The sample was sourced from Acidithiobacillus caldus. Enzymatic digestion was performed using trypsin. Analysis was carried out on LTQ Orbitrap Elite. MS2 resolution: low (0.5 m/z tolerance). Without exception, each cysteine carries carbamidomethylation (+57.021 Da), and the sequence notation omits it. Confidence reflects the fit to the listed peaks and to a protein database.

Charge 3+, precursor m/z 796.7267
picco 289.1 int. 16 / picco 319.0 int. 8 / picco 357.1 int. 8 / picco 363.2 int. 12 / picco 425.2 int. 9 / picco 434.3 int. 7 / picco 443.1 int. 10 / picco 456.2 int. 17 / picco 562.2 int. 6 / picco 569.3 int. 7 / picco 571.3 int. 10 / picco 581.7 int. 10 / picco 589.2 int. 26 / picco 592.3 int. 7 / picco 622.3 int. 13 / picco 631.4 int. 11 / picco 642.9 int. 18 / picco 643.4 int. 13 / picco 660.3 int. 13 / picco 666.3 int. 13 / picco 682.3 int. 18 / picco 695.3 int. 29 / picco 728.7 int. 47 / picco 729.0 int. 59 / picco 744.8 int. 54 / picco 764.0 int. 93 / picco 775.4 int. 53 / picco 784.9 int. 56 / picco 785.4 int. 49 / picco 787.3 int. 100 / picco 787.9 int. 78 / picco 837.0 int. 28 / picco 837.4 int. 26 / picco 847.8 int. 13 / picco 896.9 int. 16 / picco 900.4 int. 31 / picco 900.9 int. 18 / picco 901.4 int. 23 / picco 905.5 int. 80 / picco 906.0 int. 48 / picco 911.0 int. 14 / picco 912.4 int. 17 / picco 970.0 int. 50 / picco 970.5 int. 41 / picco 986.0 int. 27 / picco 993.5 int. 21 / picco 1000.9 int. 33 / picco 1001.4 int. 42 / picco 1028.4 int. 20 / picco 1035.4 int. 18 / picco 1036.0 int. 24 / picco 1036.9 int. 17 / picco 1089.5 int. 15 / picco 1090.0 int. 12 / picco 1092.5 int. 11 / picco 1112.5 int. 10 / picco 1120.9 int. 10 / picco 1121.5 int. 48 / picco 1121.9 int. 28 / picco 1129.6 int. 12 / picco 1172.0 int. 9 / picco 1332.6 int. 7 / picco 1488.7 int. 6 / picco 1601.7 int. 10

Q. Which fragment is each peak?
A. y(7) (787.3), y(16)++ (905.5), y(19)+++ (729.0), b(13)++ (744.8), y(17)++ (970.0), b(20)++ (1121.5), y(8) (900.4), b(12)++ (695.3), y(15)++ (837.0), y(5) (589.2), y(18)++ (1036.0), b(16)++ (900.9), y(11)++ (642.9), y(3) (363.2), y(19)++ (1092.5), b(20)-H2O++ (1112.5), y(5)-H2O (571.3), b(14) (1601.7), b(3) (319.0), b(5)-NH3 (562.2), b(13) (1488.7)

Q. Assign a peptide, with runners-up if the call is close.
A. GFNMEHFGAIREVIPTPETDK 0.99

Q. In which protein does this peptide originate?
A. Thioredoxin-like fold domain-containing protein (BAE27_02920, A0A1E7YPZ8), residues 124 to 144 (not unique: other genes encoding it, 1).

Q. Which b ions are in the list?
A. b3, b12, b13, b14, b16 and b20.